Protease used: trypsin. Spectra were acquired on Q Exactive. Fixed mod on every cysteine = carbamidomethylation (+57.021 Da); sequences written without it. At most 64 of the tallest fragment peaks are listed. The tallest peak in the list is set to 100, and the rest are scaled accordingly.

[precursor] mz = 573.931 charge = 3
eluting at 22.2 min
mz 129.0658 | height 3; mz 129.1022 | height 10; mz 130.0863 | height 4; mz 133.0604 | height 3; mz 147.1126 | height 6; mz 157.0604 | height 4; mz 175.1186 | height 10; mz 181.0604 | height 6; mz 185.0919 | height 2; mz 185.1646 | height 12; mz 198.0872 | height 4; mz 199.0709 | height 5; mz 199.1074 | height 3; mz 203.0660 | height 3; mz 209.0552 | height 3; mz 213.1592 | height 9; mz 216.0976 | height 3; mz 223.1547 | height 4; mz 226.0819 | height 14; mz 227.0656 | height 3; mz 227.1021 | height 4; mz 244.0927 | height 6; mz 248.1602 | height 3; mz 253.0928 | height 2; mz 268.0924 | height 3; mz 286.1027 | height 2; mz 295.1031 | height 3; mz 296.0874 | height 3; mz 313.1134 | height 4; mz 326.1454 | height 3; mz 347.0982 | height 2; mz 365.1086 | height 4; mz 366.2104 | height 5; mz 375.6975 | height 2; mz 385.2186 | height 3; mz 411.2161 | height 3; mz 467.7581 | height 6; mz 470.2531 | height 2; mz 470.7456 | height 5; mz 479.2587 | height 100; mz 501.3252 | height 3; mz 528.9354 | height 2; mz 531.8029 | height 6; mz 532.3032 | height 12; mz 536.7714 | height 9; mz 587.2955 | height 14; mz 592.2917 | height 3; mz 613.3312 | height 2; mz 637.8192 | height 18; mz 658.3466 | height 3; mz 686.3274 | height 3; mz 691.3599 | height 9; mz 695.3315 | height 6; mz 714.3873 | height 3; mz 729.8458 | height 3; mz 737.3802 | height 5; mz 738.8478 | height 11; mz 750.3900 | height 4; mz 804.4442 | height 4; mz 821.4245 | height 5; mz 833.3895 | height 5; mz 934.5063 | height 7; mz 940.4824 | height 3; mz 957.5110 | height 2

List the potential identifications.
ENSDTTDPETEGRIR
P(correct): 99%

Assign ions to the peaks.
175.1186 y1 | 199.1074 int PE-CO | 203.0660 int SD | 216.0976 a2 | 226.0819 b2-H2O | 227.0656 b2-NH3 | 227.1021 int PE | 244.0927 b2 | 313.1134 b3-H2O | 366.2104 y6++ | 470.2531 y8-H2O++ | 470.7456 y8-NH3++ | 479.2587 y8++ | 501.3252 y4 | 536.7714 y9++ | 587.2955 y10++ | 637.8192 y11++ | 686.3274 y12-H2O++ | 695.3315 y12++ | 714.3873 y6-NH3 | 729.8458 y13-H2O++ | 738.8478 y13++ | 940.4824 y8-NH3 | 957.5110 y8
Looks chimeric with: IVIAHDIHTK [z=2] - 147.1126 y1 | 213.1592 b2 | 248.1602 y2 | 385.2186 y3 | 613.3312 y5 | 750.3900 y6 | 821.4245 y7 | 934.5063 y8